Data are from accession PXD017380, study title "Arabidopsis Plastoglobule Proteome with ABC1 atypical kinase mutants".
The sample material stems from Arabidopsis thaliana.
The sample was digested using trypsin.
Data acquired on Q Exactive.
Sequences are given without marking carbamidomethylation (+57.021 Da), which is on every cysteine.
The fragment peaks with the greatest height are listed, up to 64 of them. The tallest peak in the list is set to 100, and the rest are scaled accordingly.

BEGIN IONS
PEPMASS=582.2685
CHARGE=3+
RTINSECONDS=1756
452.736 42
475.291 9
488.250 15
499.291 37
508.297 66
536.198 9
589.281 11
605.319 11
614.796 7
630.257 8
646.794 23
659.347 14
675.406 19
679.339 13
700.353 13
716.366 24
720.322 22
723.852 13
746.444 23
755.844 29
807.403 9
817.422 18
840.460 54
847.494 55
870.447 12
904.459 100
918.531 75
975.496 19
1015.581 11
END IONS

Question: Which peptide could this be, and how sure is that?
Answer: SFAFDSDAPGAGM[+15.9949]AEKK
Confidence in the match: confident, 99%

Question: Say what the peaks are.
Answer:
ion	m/z
y9++	452.736
y4	475.291
y10++	488.250
y12++	589.281
y13-CH4SO++	614.796
y13++	646.794
y6	679.339
y14++	720.322
y15-CH4SO++	723.852
y15++	755.844
y8	807.403
y9-CH4SO	840.460
y9	904.459
y10	975.496
Likely co-fragmented peptide: FPATATVQVTK, 2+, precursor 581.83. Ions: y6 675.406, y7 746.444, y8 847.494, y9 918.531, y10 1015.581